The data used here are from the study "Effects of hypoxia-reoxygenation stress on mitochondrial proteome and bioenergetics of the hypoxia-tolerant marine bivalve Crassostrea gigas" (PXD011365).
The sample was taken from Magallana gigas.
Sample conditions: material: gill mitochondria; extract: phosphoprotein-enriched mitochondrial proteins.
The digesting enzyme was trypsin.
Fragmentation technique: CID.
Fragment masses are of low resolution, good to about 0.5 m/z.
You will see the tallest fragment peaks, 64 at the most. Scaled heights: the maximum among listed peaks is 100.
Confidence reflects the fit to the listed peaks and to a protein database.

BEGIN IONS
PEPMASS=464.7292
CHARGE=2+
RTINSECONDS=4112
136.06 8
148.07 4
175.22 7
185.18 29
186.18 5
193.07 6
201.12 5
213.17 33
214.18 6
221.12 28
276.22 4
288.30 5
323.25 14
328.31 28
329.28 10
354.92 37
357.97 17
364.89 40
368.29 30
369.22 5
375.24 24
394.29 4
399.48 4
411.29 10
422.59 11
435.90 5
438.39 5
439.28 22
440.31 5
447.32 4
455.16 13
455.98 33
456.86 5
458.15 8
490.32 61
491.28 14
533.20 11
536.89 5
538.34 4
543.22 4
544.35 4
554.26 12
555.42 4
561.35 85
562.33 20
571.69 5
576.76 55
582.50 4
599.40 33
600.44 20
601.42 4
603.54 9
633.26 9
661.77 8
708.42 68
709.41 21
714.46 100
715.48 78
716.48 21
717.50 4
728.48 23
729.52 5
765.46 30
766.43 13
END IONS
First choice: YGFADSIR
How sure: firm, 99%
PTMs: none | Precursor error: -1.3 ppm | Explained intensity: 45% | Backbone bonds with an ion: 7 of 7 | Source protein: Uncharacterized protein (A0A8W8KRI6) | Residues: 48-55 | Neutral mass: 927.444 Da | Residues whose order the peaks leave open: none
Assigned peaks:
175.22  y1 +R
288.30  y2 +I
375.24  y3 +S
490.32  y4 +D
561.35  y5 +A
708.42  y6 +F
354.92  y6²⁺
765.46  y7 +G
221.12  b2 +YG
368.29  b3 +F
439.28  b4 +A
554.26  b5 +D
544.35  y5-NH3
193.07  a2
411.29  a4
455.98  precursor-H2O²⁺
369.22  b3 M+1
440.31  b4 M+1
491.28  y4 M+1
555.42  b5 M+1
562.33  y5 M+1
709.41  y6 M+1
766.43  y7 M+1